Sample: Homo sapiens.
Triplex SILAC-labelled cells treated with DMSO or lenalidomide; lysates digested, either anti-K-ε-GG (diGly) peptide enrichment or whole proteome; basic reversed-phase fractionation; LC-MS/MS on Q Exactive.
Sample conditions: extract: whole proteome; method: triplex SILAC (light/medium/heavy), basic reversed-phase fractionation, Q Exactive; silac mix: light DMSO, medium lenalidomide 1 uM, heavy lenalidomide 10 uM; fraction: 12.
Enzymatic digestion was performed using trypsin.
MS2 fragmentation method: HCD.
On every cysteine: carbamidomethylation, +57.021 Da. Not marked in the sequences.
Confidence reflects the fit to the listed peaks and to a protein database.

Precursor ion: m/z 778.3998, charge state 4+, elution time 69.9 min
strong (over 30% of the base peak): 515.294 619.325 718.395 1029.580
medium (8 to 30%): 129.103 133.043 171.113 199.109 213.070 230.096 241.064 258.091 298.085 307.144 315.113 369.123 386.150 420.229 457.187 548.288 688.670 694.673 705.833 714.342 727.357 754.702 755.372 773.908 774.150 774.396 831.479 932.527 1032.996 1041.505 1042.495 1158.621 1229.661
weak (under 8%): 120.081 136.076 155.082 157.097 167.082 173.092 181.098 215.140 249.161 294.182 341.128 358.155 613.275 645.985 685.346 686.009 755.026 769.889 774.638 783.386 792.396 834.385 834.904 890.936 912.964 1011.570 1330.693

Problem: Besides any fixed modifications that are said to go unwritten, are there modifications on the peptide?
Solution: Negative.

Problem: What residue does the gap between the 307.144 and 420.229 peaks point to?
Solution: Peak-to-peak difference 113.085; matches leucine or isoleucine (L/I), residue mass 113.084.

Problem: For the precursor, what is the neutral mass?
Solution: (m/z − 1.00728) × 4 = 3109.570 Da.

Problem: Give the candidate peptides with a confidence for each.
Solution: CPGAAGVLGPHTEYKELTAEPTIVAQLCK
Probability: 99%

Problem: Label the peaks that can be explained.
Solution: 307.144 is y2+, 420.229 is y3+, 548.288 is y4+, 619.325 is y5+, 718.395 is y6+, 831.479 is y7+, 932.527 is y8+, 1029.580 is y9+, 515.294 is y9++, 1158.621 is y10+, 1229.661 is y11+, 258.091 is b2+, 315.113 is b3+, 386.150 is b4+, 457.187 is b5+, 613.275 is b7+, 783.386 is b9+, 705.833 is b14++, 890.936 is b17++, 1041.505 is b20++, 694.673 is b20+++, 129.103 is y1-H2O+, 1011.570 is y9-H2O+, 1032.996 is b20-NH3++, 133.043 is a1+, 230.096 is a2+, 358.155 is a4+, 774.150 is precursor-NH3++++, 155.082 is int PG, 157.097 is int GV, 171.113 is int LG, 173.092 is int TA, 181.098 is int PT-H2O, 199.109 is int PT, 215.140 is int LT, 136.076 is imm. Y, 774.396 is precursor-NH3++++ iso1